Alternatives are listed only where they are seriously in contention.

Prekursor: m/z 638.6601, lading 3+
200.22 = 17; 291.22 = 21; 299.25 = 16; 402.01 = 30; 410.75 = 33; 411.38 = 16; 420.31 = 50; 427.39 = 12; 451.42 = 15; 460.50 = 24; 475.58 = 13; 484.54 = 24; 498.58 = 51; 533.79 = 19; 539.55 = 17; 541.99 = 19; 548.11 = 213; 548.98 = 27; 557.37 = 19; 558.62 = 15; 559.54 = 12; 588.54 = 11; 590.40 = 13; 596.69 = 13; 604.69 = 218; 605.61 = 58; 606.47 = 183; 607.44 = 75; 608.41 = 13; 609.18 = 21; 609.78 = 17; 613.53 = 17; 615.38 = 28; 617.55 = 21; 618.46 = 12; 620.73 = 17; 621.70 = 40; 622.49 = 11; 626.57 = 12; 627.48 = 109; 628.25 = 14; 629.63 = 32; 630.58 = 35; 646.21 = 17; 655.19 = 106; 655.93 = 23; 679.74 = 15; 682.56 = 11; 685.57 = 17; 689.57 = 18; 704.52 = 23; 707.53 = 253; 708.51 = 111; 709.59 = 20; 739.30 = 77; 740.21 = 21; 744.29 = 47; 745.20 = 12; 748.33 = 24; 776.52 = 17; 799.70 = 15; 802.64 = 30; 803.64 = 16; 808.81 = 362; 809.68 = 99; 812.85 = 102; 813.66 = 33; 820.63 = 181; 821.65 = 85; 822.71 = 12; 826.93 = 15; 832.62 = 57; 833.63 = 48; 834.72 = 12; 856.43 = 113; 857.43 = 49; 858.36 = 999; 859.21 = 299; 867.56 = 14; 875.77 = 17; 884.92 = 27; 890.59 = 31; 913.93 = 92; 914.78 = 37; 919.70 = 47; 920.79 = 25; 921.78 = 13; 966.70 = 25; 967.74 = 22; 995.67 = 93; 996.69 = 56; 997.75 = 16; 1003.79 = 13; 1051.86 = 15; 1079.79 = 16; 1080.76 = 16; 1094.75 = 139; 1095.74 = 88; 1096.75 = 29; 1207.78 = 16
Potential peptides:
  KAQVEEFYVITWESGK (99%)
Mass error: +0.7 ppm
Matched intensity: 55%
Backbone bonds with an ion: 8 of 15
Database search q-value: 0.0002
Order not fixed by the main ion series: K1-A2, Q3-F7, S14-K16
Peak identities:
y3: 291.22
y4: 420.31
y5: 606.47
y6: 707.53
y7: 820.63
y8: 919.70
y8++: 460.50
y14++: 858.36
b7: 832.62
b8: 995.67
b8++: 498.58
b9: 1094.75
b9++: 548.11
b10++: 604.69
b11++: 655.19
b13++: 812.85
y7-H2O: 802.64
y5 isotope: 607.44
y6 isotope: 708.51
y7-H2O isotope: 803.64
y7 isotope: 821.65
y8 isotope: 920.79
b8 isotope: 996.69
b9 isotope: 1095.74

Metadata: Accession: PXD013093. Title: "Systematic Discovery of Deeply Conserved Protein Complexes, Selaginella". Organism(s): Selaginella moellendorffii. Conditions of this sample: run type: fraction series; material: green tissue; extract: native protein extract, size exclusion chromatography; fraction: SEC fraction 05. Digest: trypsin. The instrument was Orbitrap Fusion Lumos. Fragment tolerance: 0.5 m/z.